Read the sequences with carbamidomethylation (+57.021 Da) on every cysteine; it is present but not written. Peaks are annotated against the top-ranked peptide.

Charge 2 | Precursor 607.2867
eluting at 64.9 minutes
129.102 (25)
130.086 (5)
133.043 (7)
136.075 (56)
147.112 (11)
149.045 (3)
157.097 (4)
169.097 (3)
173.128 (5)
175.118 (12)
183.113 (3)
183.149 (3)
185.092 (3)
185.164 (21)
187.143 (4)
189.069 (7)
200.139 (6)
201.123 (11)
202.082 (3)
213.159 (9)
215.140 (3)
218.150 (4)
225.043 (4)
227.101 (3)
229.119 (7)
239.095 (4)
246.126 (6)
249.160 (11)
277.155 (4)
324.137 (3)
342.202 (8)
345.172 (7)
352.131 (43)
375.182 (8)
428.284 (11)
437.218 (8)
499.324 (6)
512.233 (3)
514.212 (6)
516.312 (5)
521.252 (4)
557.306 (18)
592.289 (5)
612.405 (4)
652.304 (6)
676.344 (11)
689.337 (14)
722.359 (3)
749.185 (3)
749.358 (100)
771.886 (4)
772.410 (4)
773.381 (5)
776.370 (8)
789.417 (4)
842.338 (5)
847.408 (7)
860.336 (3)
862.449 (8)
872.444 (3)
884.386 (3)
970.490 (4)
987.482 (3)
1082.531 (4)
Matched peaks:
ion	m/z
y1+ +R	175.118
y6+	652.304
y7+ +P	749.358
y7++	375.182
y8+ +I	862.449
y10+ +GY	1082.531
b2+ +MG	189.069
b3+ +Y	352.131
a3+	324.137
internal PS-CO	157.097
internal PS	185.092
internal YI-CO	249.160
internal YI	277.155
imm. Y	136.075
First choice: MGYIPSASMTR
Certainty: 99%
Lower-ranked matches: n/a
Modified residues: none; Chemical formula: C51H84N14O16S2; Calculated mass: 1212.5631 Da; Precursor error: -3.5 ppm; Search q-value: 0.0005; Precursor neutral mass: 1212.559 Da

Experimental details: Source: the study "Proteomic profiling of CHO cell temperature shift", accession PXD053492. The sample originates from Cricetulus griseus. The sample: strain: CHO-K1 (monoclonal antibody producing); material: cells; medium: SFM-II; treatment: temperature shift to 31 °C. The proteins underwent trypsin digestion. The fragmentation method was HCD, and the measurements were made on Orbitrap Eclipse.